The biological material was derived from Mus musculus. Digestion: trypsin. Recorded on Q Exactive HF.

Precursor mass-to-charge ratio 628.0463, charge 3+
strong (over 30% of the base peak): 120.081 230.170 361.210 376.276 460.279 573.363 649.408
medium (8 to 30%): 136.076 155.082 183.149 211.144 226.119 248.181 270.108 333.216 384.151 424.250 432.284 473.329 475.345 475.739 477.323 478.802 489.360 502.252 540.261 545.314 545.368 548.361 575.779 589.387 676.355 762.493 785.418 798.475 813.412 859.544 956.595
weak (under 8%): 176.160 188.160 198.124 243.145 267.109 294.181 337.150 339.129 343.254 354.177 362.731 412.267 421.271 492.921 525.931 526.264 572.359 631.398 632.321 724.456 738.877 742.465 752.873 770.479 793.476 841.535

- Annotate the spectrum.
  internal IP-CO at 183.149, internal PQ-CO at 198.124, internal IP at 211.144, internal PQ at 226.119, intact tag at 230.170, a1 at 333.216, internal PQQ at 354.177, b1 at 361.210, y1 at 376.276, y6-H2O^2 at 421.271, a2 at 432.284, b2 at 460.279, y2 at 477.323, y7^2 at 478.802, a3 at 545.368, y3 at 548.361, b3 at 573.363, y4-H2O at 631.398, y4 at 649.408, y5 at 762.493, a5 at 770.479, b5 at 798.475, y6-H2O at 841.535, y6 at 859.544, y7 at 956.595

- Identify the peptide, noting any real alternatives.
  [TMT6plex]-MVIPQQPPLTATK[TMT6plex] - almost certain

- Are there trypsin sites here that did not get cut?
  No, none.

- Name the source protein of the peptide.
  Lipoma-preferred partner homolog (Lpp, Q8BFW7), residues 165 to 177.

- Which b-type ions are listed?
  b1, b2, b3 and b5.

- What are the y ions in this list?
  y1, y2, y3, y4, y5, y6 and y7.